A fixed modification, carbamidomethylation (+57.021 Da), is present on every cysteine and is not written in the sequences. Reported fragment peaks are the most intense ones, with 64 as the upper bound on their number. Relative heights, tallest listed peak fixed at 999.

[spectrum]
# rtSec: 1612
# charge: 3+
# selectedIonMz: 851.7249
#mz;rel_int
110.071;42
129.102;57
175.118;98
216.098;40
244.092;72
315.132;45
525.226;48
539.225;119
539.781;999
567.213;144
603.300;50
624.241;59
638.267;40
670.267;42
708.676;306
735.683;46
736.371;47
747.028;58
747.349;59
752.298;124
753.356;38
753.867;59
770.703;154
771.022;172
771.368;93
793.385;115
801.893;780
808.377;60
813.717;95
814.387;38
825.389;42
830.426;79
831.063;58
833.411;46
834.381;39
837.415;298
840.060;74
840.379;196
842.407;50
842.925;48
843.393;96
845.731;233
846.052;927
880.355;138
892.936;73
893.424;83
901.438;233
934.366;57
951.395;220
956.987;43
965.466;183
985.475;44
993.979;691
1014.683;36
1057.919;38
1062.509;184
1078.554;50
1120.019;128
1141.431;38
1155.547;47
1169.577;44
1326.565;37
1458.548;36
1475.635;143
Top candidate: NEADHGQQAPPNTDWRFSQAQR
Estimated probability: 99%
Chemical formula: C107H157N37O37; Calculated mass: 2552.1541 Da; Residues the ladder does not order: N1-E2, P11-D14, W15-R16, F17-Q21
Ion assignments: y8^2+ at 539.781, p-NH3^3+ at 846.052, y13^2+ at 801.893, y17^2+ at 993.979, y14^2+ at 837.415, y15^2+ at 901.438, p-H2O^3+ at 845.731, b9 at 951.395, y18^2+ at 1062.509, y16^2+ at 965.466, b5 at 567.213, b14 at 1475.635, b8 at 880.355, y19^2+ at 1120.019, b7 at 752.298, a5 at 539.225, y13-NH3^2+ at 793.385, y1 at 175.118, y15-NH3^2+ at 892.936, b2 at 244.092, b6 at 624.241, b9-NH3 at 934.366, y8 at 1078.554, PPNTD internal at 525.226, y6 at 736.371, y20^2+ at 1155.547, b3 at 315.132, y17-NH3^2+ at 985.475, H immonium at 110.071, a2 at 216.098, y12^2+ at 753.356

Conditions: The sample: run type: standard. Peptides were fragmented with HCD. Origin: chemical peptide synthesis.